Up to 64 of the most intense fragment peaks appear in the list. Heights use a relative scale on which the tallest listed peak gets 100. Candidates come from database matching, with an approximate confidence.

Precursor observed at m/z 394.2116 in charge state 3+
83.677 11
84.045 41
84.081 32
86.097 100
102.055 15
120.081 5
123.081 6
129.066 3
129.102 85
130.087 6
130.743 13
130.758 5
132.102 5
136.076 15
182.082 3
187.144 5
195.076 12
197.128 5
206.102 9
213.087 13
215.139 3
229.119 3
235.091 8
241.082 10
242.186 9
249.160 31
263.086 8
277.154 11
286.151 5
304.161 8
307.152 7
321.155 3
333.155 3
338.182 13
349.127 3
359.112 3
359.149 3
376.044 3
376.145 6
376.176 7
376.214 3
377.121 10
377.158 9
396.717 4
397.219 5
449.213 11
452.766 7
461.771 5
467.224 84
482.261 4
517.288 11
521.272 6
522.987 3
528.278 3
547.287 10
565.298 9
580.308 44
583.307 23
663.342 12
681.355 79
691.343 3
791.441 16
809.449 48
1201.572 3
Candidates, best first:
#1 EEIKTLERY | 0.99
Calculated mass: 1179.6136 Da; Mass error: -0.5 ppm; Intensity explained: 64%; Backbone bonds with an ion: 7 of 8; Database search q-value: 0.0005; From protein: Terminal nucleotidyltransferase 5C (TENT5C, Q5VWP2); Order taken from the database: none
Assigned peaks: 84.045 [immonium E-H2O] | 84.081 [immonium K-NH3] | 86.097 [immonium L/I] | 102.055 [a1] | 136.076 [immonium Y] | 182.082 [y1] | 187.144 [internal TL-CO] | 197.128 [internal TL-H2O] | 215.139 [internal TL] | 241.082 [b2-H2O] | 242.186 [internal IK] | 286.151 [internal ER] | 321.155 [y2-NH3] | 338.182 [y2] | 396.717 [y6-NH3++] | 449.213 [y3-H2O] | 452.766 [y7-H2O++] | 461.771 [y7++] | 467.224 [y3] | 482.261 [b4-H2O] | 517.288 [y8-H2O++] | 580.308 [y4] | 583.307 [b5-H2O] | 663.342 [y5-H2O] | 681.355 [y5] | 791.441 [y6-H2O] | 809.449 [y6]

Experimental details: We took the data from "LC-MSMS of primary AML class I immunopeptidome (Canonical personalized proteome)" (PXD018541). Origin (species): Homo sapiens. Sample details: material: leukemic blasts; clinical group: acute myeloid leukemia; extract: MHC class I peptides. Proteolytic digestion was not part of the sample preparation. Recorded on Q Exactive HF.